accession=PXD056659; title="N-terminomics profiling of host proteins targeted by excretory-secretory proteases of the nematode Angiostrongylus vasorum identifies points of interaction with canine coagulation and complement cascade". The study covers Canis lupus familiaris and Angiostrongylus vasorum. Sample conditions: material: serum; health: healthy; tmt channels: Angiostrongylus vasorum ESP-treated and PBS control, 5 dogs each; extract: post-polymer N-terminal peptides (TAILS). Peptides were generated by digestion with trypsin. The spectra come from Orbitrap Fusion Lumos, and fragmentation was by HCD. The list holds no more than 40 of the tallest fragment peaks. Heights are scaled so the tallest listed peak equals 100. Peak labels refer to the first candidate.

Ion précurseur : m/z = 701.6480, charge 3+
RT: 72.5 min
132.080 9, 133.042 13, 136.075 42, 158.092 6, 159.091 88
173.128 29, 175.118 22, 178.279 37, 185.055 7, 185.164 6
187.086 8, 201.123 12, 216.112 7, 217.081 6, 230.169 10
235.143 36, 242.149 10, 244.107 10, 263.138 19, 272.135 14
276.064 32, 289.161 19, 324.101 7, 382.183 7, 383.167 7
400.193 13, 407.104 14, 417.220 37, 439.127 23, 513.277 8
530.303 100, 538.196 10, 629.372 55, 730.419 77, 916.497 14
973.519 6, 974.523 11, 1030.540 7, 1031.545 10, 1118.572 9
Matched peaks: 530.30: y4 | 159.09: Imm-W | 730.42: y6 | 629.37: y5 | 136.08: Imm-Y | 417.22: y3 | 235.14: a2 | 276.06: internal C[Carbamidomethyl]D | 173.13: internal TV-CO | 439.13: internal YC[Carbamidomethyl]D | 175.12: y1 | 289.16: y2 | 263.14: b2 | 916.50: y7 | 272.14: y2-NH3 | 407.10: internal C[Carbamidomethyl]DM | 133.04: Imm-C(cam) | 400.19: y3-NH3 | 201.12: internal TV | 538.20: b4 | 242.15: internal IQ | 244.11: internal GW | 513.28: y4-NH3 | 216.11: internal GW-CO | 324.10: internal YC[Carbamidomethyl] | 1030.54: y9 | 217.08: internal TD | 973.52: y8 | 158.09: y1-NH3
Best candidate: VYC[Carbamidomethyl]DMTTDSGGWTVIQNR
Confidence: 99%
Modifications: carbamidomethylation on C3
Elemental formula: C88H135N25O31S2
Calculated mass: 2101.9197 Da
Mass error: +1.2 ppm
Explained intensity: 86%
Measured neutral mass: 2101.922 Da
Order taken from the database: V1-Y2, C3-D4, M5-S9